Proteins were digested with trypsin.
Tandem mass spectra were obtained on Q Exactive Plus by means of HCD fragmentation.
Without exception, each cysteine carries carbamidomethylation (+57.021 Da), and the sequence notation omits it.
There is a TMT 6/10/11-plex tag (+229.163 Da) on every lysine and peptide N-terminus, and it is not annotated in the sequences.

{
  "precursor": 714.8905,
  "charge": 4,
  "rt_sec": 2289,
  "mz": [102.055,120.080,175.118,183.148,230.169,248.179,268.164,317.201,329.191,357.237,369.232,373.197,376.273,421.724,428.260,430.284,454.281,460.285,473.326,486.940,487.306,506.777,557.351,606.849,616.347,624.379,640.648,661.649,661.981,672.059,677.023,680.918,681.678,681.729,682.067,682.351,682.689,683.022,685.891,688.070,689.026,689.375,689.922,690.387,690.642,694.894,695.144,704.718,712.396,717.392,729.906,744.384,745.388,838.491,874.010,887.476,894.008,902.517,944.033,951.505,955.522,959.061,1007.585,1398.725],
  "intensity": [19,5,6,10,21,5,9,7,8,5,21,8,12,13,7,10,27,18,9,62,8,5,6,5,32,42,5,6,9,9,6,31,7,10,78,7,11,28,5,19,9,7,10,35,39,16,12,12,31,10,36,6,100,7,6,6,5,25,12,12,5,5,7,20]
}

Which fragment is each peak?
{"175.118": "y1 +R", "329.191": "y3 +GP", "428.260": "y4 +V", "624.379": "y6 +PV", "729.906": "y11^2+", "486.940": "y11^3+", "887.476": "y14^2+ +SLD", "951.505": "y16^2+ +GA", "704.718": "y18^3+ +PL", "317.201": "b1 +S", "430.284": "b2 +L", "487.306": "b3 +G", "616.347": "b4 +E", "745.388": "b5 +E", "955.522": "b7 +PL", "1398.725": "b12", "680.918": "y11-98^2+", "838.491": "y14-98^2+", "874.010": "y15-98^2+", "902.517": "y16-98^2+", "959.061": "y17-98^2+", "1007.585": "y18-98^2+", "717.392": "a5", "690.387": "parent-98^4+", "268.164": "internal PLG", "102.055": "Imm-E", "230.169": "cleaved tag", "690.642": "parent-98^4+ iso1"}

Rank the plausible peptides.
SLGEEPLGASLDPGRKS[Phospho]PVVGPR (prob. 99%)

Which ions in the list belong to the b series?
b1, b2, b3, b4, b5, b7 and b12.

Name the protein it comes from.
SH3 and multiple ankyrin repeat domains protein 3 isoform X1 (shank3a, A0AC58HWG2), residues 1748 to 1770.

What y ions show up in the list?
y1, y3, y4, y6, y11, y14, y16 and y18.